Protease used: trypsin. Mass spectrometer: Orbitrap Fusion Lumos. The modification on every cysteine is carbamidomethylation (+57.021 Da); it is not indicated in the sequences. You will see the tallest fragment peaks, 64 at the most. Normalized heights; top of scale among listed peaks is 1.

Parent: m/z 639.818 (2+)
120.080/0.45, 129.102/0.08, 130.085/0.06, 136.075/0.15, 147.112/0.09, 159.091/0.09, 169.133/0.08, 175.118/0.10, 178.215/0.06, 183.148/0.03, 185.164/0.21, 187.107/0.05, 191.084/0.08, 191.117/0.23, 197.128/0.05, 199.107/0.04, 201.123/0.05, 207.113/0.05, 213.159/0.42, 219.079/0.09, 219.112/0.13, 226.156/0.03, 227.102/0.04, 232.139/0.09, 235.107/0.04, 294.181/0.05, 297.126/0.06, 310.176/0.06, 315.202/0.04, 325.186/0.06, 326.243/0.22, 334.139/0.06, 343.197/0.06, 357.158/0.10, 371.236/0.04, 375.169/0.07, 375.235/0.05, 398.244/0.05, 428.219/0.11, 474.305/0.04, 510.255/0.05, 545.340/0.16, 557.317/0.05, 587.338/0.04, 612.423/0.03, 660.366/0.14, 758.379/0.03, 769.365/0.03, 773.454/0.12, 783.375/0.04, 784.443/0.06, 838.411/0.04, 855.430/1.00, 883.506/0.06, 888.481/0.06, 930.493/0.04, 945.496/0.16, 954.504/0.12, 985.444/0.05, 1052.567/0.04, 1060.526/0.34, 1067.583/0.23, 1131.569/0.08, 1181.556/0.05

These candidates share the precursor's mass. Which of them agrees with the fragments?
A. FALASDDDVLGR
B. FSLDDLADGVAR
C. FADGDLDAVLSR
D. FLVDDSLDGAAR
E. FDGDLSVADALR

Answer: C, FADGDLDAVLSR. Number of matched b and y ions: 5 for A, 3 for B, 12 for C, 2 for D and 2 for E.

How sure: very high
Fragment matches:
- imm. F, 120.080
- y10+, 1060.526
- a2+, 191.117
- y9+, 945.496
- y5+, 545.340
- y6+, 660.366
- b2+, 219.112
- y7+, 773.454
- y1+, 175.118
- y11+, 1131.569
- y8+, 888.481
- b3+, 334.139
- y3+, 375.235
- y4+, 474.305
Apparently also in the isolation window: IVIVPSLNPDGR (2+), giving b2+ 213.159, y2+ 232.139, b3+ 326.243, y7+ 758.379, y8+ 855.430, y9+ 954.504, y10+ 1067.583